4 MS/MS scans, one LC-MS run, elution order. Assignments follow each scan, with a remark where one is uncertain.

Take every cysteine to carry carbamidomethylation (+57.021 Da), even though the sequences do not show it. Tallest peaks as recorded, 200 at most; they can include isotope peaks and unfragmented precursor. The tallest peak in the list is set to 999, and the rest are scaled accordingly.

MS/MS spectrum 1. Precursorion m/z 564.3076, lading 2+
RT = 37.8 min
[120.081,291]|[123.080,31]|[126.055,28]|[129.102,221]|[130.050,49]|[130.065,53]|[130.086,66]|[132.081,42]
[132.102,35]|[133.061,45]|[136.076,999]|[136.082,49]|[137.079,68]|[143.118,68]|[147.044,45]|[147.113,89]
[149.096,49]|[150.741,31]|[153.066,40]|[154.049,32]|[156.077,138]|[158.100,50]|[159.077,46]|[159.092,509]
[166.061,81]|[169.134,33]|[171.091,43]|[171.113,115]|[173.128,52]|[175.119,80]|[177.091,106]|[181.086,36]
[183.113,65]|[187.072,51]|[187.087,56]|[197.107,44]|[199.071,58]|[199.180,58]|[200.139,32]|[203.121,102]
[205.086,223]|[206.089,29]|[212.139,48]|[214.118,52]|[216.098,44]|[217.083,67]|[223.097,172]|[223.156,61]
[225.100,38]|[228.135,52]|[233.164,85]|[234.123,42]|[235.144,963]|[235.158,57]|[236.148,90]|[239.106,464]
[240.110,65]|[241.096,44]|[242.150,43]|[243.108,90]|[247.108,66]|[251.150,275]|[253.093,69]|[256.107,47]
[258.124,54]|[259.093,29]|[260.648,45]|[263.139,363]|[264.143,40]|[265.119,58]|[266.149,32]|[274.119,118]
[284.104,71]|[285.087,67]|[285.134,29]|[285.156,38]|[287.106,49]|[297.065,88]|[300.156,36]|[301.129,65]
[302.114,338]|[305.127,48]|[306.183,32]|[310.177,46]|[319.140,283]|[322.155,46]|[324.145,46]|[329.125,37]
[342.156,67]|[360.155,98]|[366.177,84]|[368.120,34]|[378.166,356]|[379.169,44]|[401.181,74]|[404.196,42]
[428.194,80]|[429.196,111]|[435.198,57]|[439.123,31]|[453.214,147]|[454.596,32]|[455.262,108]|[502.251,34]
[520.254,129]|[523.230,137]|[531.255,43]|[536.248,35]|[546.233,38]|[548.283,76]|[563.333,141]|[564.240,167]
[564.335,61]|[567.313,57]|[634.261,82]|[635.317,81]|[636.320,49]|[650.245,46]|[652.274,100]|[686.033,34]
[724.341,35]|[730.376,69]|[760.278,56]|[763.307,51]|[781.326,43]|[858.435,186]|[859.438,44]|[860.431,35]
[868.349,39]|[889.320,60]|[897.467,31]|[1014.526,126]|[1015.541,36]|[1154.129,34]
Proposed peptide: IGVGAYGTVYK (confidence 90%)
Bond coverage: 7 of 10
Observed mass: 1126.601 Da
Order taken from the database: G4-A5, G7-V9
Fragment annotation: y1-18 at 129.102; y1-17 at 130.086; Imm-Y at 136.076; Imm-Y M+1 at 137.079; a2 at 143.118; y1 at 147.113; b2 at 171.113; y2 at 310.177; y5 at 567.313; y6 at 730.376; y8 at 858.435; y8 M+1 at 859.438; y10 at 1014.526

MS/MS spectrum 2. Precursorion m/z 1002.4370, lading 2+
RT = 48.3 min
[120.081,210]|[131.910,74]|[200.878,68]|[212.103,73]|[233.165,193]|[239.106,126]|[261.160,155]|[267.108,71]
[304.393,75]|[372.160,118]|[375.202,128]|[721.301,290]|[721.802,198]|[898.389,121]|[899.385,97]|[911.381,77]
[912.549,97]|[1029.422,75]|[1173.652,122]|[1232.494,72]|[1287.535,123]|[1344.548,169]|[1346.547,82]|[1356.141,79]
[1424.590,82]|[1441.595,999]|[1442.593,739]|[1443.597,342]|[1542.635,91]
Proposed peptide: FLNSTPGGGSGMGGSGMGGYGR (confidence 90%)
Bond coverage: 8 of 21
Observed mass: 2002.859 Da
Order taken from the database: F1-L2, G8-G11, G13-R22
Fragment annotation: Imm-F at 120.081; internal-PGG at 212.103; a2 at 233.165; b2 at 261.160; b3 at 375.202; y17^2 at 721.301; y17^2 M+1 at 721.802; y10 at 898.389; y10 M+1 at 899.385; y11 at 1029.422; y15 at 1287.535; y16 at 1344.548; y17 at 1441.595; y17 M+1 at 1442.593; y17 M+2 at 1443.597; y18 at 1542.635

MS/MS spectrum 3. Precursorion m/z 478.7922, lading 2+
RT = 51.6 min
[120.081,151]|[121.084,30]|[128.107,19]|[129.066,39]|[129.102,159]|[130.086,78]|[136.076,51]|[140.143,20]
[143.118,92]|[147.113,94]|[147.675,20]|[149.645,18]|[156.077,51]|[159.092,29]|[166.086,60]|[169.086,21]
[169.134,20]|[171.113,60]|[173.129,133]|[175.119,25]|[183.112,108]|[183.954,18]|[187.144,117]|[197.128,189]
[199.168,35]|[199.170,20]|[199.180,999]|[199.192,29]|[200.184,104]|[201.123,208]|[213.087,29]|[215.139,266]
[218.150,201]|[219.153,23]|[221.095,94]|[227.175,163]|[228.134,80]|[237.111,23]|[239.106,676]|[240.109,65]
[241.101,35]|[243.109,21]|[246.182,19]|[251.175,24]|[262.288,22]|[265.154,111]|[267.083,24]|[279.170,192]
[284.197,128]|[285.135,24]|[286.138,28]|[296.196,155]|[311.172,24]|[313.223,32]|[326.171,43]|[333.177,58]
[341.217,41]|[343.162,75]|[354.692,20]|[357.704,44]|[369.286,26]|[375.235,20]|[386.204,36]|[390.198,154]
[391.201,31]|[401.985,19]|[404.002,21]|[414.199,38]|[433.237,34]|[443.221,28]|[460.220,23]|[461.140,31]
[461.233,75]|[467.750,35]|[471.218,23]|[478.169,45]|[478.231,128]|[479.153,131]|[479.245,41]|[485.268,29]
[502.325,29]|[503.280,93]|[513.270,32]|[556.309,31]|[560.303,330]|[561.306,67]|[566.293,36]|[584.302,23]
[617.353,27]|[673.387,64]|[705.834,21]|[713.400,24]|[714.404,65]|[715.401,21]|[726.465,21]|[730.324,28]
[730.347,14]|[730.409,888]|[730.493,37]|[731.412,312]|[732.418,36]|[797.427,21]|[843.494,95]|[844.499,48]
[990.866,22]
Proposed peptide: LIGLGLGDAK (confidence 99%)
Bond coverage: 9 of 9
Observed mass: 955.570 Da
Order taken from the database: none
Fragment annotation: y1-18 at 129.102; y1-17 at 130.086; internal-IG-28 at 143.118; y1 at 147.113; internal-IG at 171.113; a2 at 199.180; a2 M+1 at 200.184; y2-17 at 201.123; y2 at 218.150; y2 M+1 at 219.153; b2 at 227.175; internal-GLG at 228.134; b3 at 284.197; internal-LGD at 286.138; y3 at 333.177; internal-IGLG at 341.217; internal-GLGD at 343.162; y4 at 390.198; y4 M+1 at 391.201; y5-18 at 485.268; y5 at 503.280; y6 at 560.303; y6 M+1 at 561.306; y7 at 673.387; y8 at 730.409; y8 M+1 at 731.412; y8 M+2 at 732.418; y9 at 843.494; y9 M+1 at 844.499

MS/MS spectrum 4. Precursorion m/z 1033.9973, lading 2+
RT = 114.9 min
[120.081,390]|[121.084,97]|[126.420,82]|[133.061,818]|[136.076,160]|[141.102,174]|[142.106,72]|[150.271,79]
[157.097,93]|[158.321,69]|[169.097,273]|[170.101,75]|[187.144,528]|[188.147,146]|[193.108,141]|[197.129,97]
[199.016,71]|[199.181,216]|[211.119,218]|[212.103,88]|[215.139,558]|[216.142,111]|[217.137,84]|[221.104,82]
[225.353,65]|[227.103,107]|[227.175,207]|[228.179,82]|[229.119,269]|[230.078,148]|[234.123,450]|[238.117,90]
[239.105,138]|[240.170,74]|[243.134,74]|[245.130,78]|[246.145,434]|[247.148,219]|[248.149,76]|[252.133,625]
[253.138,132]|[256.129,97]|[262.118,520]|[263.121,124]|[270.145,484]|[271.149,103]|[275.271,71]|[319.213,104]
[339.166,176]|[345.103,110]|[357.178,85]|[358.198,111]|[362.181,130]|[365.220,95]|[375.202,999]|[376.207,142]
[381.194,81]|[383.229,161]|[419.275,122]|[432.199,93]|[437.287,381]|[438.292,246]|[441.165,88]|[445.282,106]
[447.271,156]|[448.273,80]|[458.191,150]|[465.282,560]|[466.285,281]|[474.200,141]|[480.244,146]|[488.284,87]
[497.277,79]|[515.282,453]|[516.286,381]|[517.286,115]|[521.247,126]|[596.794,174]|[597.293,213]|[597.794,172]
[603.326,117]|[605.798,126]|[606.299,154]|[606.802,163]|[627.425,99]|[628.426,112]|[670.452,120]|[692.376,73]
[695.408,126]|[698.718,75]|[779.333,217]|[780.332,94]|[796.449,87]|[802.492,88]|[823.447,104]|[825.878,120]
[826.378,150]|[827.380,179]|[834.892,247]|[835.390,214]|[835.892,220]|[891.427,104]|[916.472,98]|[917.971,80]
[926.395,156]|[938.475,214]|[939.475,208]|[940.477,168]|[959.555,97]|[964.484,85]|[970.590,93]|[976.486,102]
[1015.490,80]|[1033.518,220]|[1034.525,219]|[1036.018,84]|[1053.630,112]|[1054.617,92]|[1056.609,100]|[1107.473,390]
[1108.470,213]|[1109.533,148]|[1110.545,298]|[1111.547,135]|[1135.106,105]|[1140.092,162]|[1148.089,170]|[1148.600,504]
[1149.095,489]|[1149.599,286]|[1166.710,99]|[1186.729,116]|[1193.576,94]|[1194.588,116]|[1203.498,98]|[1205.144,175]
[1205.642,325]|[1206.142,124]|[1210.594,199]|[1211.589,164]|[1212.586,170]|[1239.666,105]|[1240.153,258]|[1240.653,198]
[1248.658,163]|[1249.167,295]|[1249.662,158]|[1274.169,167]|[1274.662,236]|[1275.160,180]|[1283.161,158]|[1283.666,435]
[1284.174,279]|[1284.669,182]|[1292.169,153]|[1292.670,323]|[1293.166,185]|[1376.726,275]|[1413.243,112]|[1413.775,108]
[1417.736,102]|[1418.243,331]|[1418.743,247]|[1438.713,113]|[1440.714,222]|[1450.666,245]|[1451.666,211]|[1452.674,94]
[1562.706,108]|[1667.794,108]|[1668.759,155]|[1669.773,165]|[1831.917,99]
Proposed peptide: NFLIEPFVPHSQAEEFY (confidence 30%)
Observed mass: 2065.980 Da
Fragment annotation: Imm-F at 120.081; Imm-F M+1 at 121.084; Imm-Y at 136.076; a2 at 234.123; b2 at 262.118; b2 M+1 at 263.121; b3 at 375.202; b3 M+1 at 376.207; y3 at 458.191; b4 at 488.284; y9 at 1107.473; y9 M+1 at 1108.470; y12 at 1450.666; y12 M+1 at 1451.666; y12 M+2 at 1452.674

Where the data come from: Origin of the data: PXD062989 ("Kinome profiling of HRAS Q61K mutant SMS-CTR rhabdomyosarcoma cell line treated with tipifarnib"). The sample was sourced from Homo sapiens. Recorded for this sample: strain: SMS-CTR; material: rhabdomyosarcoma cell line; genotype: HRAS Q61K mutant; extract: multiplexed kinase inhibitor bead enrichment. Digestion of the proteins employed trypsin. Fragment spectra were generated by HCD and measured on Q Exactive HF.